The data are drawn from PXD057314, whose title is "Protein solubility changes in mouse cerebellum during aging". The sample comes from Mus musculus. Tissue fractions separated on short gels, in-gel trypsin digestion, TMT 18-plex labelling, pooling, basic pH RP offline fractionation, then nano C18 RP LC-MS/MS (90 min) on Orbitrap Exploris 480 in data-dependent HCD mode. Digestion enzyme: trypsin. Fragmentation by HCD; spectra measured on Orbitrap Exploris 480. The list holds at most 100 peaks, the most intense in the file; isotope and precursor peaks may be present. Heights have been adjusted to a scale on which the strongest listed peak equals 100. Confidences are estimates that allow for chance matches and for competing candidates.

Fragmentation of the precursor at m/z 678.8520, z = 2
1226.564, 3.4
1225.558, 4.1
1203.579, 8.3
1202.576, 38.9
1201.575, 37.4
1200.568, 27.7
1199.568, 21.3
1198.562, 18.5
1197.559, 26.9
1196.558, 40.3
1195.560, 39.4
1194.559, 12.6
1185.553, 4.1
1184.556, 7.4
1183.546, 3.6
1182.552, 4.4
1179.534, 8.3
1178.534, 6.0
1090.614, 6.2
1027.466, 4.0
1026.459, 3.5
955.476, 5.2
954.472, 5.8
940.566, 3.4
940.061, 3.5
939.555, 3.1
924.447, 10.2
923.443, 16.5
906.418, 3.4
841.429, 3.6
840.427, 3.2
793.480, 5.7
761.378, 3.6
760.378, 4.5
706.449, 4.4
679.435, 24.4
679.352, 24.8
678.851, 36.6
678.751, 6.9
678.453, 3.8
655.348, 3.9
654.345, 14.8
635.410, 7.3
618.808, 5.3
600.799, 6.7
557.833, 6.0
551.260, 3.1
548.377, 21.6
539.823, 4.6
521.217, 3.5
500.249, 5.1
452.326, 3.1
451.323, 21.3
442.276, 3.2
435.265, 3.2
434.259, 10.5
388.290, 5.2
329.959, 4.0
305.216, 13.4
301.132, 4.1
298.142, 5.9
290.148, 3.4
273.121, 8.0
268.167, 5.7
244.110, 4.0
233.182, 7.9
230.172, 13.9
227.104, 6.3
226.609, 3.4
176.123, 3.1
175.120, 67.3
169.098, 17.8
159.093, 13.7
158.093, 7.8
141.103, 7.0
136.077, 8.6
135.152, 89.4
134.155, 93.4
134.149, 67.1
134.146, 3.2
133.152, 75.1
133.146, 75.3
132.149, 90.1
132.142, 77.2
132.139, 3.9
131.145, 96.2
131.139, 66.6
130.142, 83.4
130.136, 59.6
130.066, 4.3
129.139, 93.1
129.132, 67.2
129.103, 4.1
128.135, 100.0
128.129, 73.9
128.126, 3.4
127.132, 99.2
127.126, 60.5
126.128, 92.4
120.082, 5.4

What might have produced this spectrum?
[TMTpro]-EYGWNLDR 0.99

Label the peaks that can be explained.
175.120 -> y1+ +R, 290.148 -> y2+ +D, 760.378 -> y6+, 923.443 -> y7+ +Y, 434.259 -> b1+ +[TMTpro]-E, 654.345 -> b3+ +YG, 840.427 -> b4+ +W, 954.472 -> b5+ +N, 158.093 -> y1-NH3+, 273.121 -> y2-NH3+, 500.249 -> y4-NH3+, 906.418 -> y7-NH3+, 678.851 -> parent++, 521.217 -> internal YGWN, 136.077 -> imm Y, 159.093 -> imm W, 305.216 -> cleaved tag, 126.128 -> tag reporter, 127.126 -> tag reporter, 127.132 -> tag reporter, 128.126 -> tag reporter, 128.129 -> tag reporter, 128.135 -> tag reporter, 129.132 -> tag reporter, 129.139 -> tag reporter, 130.136 -> tag reporter, 130.142 -> tag reporter, 131.139 -> tag reporter, 131.145 -> tag reporter, 132.139 -> tag reporter, 132.142 -> tag reporter, 132.149 -> tag reporter, 133.146 -> tag reporter, 133.152 -> tag reporter, 134.146 -> tag reporter, 134.149 -> tag reporter, 134.155 -> tag reporter, 135.152 -> tag reporter, 176.123 -> y1+ M+1, 435.265 -> b1+ M+1, 655.348 -> b3+ M+1, 679.352 -> parent++ M+1, 761.378 -> y6+ M+1, 924.447 -> y7+ M+1, 955.476 -> b5+ M+1

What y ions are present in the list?
y1, y2, y6 and y7.

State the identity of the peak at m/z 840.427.
Peak at m/z 840.427, assigned b4+: the first 4 residues (EYGW), charge 1+.